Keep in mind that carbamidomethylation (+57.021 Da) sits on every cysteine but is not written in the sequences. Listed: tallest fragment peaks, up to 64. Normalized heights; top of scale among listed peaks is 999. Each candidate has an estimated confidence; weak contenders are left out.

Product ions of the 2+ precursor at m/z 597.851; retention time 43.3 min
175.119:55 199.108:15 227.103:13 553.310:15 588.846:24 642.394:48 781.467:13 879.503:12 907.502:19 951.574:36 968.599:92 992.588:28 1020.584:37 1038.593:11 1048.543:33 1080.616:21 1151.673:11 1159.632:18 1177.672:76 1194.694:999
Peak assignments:
y1: 175.119
y6: 642.394
y9: 968.599
b2: 227.103
b5: 553.310
b9: 907.502
b10: 1020.584
y7-NH3: 781.467
y9-NH3: 951.574
y10-NH3: 1080.616
a2: 199.108
a9: 879.503
a10: 992.588
p-H2O²⁺: 588.846
p: 1194.694
Top hit: PEGIRPGTVLR
Match confidence: 0.90
Modifications: none; Source protein: Galectin-7 (LGALS7, P47929); Organism: Homo sapiens; Stretches of unproven order: P1-E2, G3-R5, P6-V9

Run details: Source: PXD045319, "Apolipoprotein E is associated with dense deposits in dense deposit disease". Organism: Homo sapiens. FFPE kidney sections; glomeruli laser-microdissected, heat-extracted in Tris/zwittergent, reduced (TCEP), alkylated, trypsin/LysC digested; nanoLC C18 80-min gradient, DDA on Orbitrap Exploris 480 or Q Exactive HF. Sample conditions: material: laser-microdissected glomeruli (FFPE kidney biopsy); clinical group: dense deposit disease. Proteins were proteolysed with trypsin.